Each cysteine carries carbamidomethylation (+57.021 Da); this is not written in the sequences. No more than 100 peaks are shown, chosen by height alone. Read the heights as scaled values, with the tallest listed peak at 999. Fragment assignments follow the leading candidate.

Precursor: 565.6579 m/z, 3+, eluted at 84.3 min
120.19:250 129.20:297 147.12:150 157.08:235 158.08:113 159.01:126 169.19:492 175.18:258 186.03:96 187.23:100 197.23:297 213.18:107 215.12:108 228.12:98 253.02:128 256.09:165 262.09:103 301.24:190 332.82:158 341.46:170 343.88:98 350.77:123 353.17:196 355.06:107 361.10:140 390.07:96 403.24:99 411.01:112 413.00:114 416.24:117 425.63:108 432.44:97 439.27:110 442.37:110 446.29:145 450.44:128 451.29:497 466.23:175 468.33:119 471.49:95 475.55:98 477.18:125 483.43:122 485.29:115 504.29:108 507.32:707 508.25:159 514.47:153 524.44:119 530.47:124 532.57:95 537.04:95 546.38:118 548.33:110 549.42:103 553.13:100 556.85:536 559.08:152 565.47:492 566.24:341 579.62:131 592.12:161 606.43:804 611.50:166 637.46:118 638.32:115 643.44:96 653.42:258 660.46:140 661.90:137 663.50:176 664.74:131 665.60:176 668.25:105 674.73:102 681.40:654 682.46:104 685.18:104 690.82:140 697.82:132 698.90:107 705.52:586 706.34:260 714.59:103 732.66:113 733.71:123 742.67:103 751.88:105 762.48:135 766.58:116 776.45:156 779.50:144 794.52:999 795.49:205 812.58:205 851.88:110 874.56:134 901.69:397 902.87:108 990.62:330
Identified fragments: no ion series assigned
Suggested sequence: unassigned
Measured neutral mass: 1693.952 Da

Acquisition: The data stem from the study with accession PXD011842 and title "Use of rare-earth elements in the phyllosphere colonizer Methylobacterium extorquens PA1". The specimen is from Methylorubrum extorquens PA1. Digestion of the proteins employed trypsin. Tandem mass spectra were obtained on Orbitrap Fusion by means of HCD fragmentation. Fragment tolerance: 0.5 m/z.